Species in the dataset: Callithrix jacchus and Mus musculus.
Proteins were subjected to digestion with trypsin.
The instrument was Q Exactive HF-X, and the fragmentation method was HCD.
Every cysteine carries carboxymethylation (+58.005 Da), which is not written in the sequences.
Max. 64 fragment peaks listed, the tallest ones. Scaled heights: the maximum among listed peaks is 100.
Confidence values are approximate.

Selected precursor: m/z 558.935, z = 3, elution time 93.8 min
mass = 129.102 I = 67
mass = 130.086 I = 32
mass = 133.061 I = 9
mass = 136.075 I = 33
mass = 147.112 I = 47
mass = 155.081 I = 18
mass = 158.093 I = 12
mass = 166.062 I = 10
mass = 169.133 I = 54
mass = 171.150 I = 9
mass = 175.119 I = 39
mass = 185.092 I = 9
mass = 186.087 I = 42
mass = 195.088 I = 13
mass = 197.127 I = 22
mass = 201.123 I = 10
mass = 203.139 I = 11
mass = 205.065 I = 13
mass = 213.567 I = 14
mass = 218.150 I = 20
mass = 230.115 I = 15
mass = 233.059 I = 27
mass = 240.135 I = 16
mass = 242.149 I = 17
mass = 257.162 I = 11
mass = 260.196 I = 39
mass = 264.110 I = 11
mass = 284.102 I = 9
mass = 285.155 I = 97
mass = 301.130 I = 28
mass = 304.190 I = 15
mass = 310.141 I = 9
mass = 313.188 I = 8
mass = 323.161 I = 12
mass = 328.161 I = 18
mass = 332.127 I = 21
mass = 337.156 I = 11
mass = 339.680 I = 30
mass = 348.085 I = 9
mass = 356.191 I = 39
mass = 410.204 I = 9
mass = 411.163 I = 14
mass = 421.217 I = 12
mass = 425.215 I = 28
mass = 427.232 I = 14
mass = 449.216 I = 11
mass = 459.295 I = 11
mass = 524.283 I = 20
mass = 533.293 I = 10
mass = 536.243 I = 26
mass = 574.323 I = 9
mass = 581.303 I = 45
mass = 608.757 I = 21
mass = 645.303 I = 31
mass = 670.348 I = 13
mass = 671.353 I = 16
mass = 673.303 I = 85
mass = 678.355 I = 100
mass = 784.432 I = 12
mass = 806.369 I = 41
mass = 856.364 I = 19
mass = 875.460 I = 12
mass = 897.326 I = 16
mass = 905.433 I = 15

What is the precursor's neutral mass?
Neutral mass = 3 × (m/z − 1.00728) = 1673.783 Da.

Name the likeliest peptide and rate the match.
RYESHPVCADLQAK (99%)

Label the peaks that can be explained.
129.102	y1-H2O
130.086	y1-NH3
136.075	imm(Y)
147.112	y1
201.123	y2-NH3
218.150	y2
313.188	int(LQA)
332.127	int(VCA)
337.156	b5++
348.085	int(CAD)
421.217	a3
449.216	b3
459.295	y4
536.243	b4
574.323	y5
608.757	b10++
673.303	b5
806.369	y7
905.433	y8

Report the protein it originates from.
Coiled-coil-helix-coiled-coil-helix domain containing 3 (CHCHD3, A0A8J8Y1A7, Callithrix jacchus), residues 181 to 194; the same sequence is also encoded elsewhere (other genes: 1).